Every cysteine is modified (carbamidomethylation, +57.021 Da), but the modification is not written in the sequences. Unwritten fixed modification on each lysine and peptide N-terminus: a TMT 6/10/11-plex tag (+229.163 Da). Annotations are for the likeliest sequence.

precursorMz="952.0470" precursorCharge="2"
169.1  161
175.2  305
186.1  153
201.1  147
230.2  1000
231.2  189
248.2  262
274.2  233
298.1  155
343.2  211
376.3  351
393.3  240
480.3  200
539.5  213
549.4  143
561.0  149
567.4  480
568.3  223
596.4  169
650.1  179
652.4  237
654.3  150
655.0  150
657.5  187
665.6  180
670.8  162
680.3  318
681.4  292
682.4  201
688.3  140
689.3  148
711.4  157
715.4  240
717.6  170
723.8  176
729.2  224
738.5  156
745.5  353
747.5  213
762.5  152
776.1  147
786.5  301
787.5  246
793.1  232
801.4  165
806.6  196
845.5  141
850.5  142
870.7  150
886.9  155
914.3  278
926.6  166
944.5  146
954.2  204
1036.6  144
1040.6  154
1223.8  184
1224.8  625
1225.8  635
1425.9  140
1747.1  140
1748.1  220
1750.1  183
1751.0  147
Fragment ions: y1 = 175.2 | y2 = 274.2 | y7 = 786.5 | y8 = 914.3 | y11 = 1223.8 | b1 = 393.3 | b2 = 480.3 | b3 = 567.4 | b4 = 680.3 | y6-H2O = 711.4 | b3-H2O = 549.4 | a3 = 539.5 | a4 = 652.4 | b3 isotope = 568.3
Match: YSSIPVIQGIVNEVR
Posterior probability: 0.99
Lower-ranked matches: none
PTMs: only the fixed ones; Molecular formula: C83[13C]4H144N21[15N]O25; Monoisotopic mass: 1902.0778 Da; Cleavages seen: 8 of 14; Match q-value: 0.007; From protein: Conserved oligomeric Golgi complex subunit 8 (COG8, Q96MW5); Residues: 188-202; Species: Homo sapiens; Measured neutral mass: 1902.079 Da

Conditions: The biological material was derived from Homo sapiens. Digest: trypsin. Spectra were acquired by HCD fragmentation; the instrument was Orbitrap Fusion. MS2 resolution: low (0.5 m/z tolerance).